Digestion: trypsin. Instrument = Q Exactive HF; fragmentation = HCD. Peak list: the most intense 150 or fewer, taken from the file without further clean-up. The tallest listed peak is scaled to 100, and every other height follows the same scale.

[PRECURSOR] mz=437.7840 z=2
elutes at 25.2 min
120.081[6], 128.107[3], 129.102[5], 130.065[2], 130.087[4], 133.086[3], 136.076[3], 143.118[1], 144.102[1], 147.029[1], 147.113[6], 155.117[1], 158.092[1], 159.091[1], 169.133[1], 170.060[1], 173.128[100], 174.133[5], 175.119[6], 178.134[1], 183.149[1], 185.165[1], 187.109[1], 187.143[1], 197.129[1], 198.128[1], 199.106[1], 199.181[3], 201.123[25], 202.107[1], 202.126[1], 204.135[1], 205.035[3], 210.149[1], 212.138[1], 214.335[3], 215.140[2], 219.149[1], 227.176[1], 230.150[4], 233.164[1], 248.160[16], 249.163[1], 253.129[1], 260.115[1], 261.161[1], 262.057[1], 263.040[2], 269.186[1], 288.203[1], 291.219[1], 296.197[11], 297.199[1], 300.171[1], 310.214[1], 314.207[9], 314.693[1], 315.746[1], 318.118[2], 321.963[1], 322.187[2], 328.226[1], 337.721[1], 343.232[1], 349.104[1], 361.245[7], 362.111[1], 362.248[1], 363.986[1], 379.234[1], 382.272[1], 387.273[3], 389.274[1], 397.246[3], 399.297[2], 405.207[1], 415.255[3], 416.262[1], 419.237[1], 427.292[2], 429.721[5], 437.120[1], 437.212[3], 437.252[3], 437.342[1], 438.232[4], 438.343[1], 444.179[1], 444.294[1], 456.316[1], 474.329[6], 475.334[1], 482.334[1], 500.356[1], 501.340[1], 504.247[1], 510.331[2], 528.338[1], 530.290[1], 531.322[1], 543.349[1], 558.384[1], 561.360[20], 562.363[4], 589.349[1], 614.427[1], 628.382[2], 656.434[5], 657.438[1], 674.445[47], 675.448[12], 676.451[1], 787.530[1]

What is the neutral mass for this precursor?
873.553 Da; that is (m/z − 1.00728) times 2.

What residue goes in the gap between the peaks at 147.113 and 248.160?
The residue matching the gap of 101.047 is threonine (T), residue mass 101.048.

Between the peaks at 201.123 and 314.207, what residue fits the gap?
They sit 113.084 apart, and that matches leucine or isoleucine (L/I) (residue mass 113.084).

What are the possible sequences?
SLLSLLTK
Confidence: 0.99

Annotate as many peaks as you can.
129.102 -> y1-H2O; 130.087 -> y1-NH3; 147.113 -> y1; 173.128 -> a2; 174.133 -> a2 M+1; 187.143 -> internal LT-CO; 197.129 -> internal LT-H2O; 199.181 -> internal LL-CO; 201.123 -> b2; 202.126 -> b2 M+1; 215.140 -> internal LT; 227.176 -> internal LL; 230.150 -> y2-H2O; 248.160 -> y2; 249.163 -> y2 M+1; 296.197 -> b3-H2O; 297.199 -> b3-H2O M+1; 310.214 -> internal LLT-H2O; 314.207 -> b3; 328.226 -> internal LLT; 343.232 -> y3-H2O; 361.245 -> y3; 362.248 -> y3 M+1; 415.255 -> internal SLLT; 416.262 -> internal SLLT M+1; 427.292 -> internal LLSL; 456.316 -> y4-H2O; 474.329 -> y4; 475.334 -> y4 M+1; 543.349 -> y5-H2O; 561.360 -> y5; 562.363 -> y5 M+1; 656.434 -> y6-H2O; 657.438 -> y6-H2O M+1; 674.445 -> y6; 675.448 -> y6 M+1; 676.451 -> y6 M+2; 787.530 -> y7

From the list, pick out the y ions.
y1, y2, y3, y4, y5, y6 and y7.

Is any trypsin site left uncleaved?
Missed cleavages: none.